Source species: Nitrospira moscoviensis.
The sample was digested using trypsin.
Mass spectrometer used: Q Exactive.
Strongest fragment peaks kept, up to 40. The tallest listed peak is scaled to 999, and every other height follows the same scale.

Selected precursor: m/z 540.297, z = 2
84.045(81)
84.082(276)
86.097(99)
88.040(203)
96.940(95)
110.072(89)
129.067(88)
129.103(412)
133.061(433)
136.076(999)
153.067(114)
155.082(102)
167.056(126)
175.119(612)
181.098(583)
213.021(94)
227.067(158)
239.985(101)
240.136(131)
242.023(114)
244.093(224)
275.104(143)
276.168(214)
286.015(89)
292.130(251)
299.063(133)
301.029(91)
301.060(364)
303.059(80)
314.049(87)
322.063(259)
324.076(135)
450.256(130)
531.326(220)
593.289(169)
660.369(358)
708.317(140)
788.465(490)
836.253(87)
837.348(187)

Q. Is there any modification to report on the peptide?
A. No, none to report.

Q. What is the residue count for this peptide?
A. Peptide length = 8 residues.

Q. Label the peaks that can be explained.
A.
y1	175.119
y4	531.326
y5	660.369
y6	788.465
b2	292.130
y7-NH3++	450.256
b2-NH3	275.104
Imm-E-H2O	84.045
Imm-K-NH3	84.082
Imm-L/I	86.097
Imm-D	88.040
Imm-Y	136.076

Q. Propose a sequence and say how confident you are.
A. YQKELKDR, firm